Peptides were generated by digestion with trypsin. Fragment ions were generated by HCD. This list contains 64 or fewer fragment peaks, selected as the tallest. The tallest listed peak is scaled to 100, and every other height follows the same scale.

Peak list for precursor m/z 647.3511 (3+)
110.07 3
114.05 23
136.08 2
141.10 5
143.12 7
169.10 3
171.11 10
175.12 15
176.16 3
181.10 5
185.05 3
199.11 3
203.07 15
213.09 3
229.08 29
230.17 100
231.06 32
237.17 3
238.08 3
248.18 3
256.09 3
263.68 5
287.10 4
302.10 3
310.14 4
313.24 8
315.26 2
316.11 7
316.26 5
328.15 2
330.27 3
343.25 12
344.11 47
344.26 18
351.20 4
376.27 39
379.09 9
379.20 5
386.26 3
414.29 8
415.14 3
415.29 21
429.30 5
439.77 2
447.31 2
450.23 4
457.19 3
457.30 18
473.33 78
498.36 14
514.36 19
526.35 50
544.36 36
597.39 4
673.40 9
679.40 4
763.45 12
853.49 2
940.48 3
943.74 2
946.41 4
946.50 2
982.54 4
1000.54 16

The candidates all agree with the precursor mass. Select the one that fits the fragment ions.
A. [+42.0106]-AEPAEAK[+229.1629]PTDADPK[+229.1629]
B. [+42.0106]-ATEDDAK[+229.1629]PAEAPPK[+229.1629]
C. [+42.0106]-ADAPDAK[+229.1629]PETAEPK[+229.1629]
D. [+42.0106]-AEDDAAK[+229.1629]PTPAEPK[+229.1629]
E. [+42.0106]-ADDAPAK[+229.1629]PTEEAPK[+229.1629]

Which one? E, [+42.0106]-ADDAPAK[+229.1629]PTEEAPK[+229.1629].

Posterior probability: 99%
Assignments:
376.27: y1
473.33: y2
237.17: y2^2+
544.36: y3
673.40: y4
1000.54: y7
679.40: y8^2+
763.45: y10^2+
114.05: b1
229.08: b2
344.11: b3
415.14: b4
940.48: b7
526.35: y3-H2O
982.54: y7-H2O
316.11: a3
141.10: int. AP-CO
169.10: int. AP
171.11: int. PT-CO
181.10: int. PT-H2O
199.11: int. PT
203.07: int. DD-CO
231.06: int. DD
302.10: int. DDA
310.14: int. PTE-H2O
328.15: int. PTE
429.30: int. AK[+229.1629]
457.19: int. PTEE
597.39: int. APAK[+229.1629]
853.49: int. PAK[+229.1629]PTE
230.17: intact tag